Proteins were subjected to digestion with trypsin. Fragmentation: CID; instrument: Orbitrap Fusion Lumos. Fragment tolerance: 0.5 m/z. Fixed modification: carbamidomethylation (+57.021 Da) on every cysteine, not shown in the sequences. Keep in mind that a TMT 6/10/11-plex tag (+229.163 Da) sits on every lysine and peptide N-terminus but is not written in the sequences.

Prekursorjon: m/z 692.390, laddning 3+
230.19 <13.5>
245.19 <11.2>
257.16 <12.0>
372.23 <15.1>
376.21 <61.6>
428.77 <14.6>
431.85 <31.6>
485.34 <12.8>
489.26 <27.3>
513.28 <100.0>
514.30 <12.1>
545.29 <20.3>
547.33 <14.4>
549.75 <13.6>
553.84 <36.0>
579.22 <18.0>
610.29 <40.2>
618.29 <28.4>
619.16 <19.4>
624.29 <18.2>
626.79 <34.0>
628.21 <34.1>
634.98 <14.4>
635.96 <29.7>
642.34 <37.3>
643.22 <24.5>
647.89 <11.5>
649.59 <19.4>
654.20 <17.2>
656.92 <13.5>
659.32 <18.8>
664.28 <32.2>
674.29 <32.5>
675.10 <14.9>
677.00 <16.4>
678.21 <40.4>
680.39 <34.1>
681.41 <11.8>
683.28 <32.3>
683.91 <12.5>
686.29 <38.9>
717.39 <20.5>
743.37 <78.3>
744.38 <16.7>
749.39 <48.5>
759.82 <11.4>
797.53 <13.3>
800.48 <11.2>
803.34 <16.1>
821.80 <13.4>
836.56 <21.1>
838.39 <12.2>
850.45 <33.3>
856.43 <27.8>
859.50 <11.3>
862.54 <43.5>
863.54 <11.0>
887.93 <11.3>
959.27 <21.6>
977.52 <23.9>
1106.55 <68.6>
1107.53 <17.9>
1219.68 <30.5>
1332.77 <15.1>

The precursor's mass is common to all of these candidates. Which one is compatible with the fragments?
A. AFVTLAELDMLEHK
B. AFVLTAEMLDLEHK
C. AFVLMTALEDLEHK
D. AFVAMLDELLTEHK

D, namely AFVAMLDELLTEHK. Totals of matched b and y ions: 7 for A, 7 for B, 8 for C and 21 for D.

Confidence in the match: 0.99
Peak annotations:
ion	m/z
y2	513.28
y4	743.37
b8	1106.55
y1	376.21
b5	749.39
b6	862.54
b9^2	610.29
parent-18^3	686.29
y3	642.34
b8^2	553.84
b13^2	850.45
y9^2	664.28
b6^2	431.85
b9	1219.68
b4	618.29
y5	856.43
b7^2	489.26
b7	977.52
b11^2	717.39
y3-18	624.29
b8 iso1	1107.53
y4 iso1	744.38
y4^2	372.23
b10	1332.77
y5^2	428.77
b3	547.33
y7^2	549.75
y6^2	485.34
y2 iso1	514.30
y2^2	257.16
y13^2	887.93
b6 iso1	863.54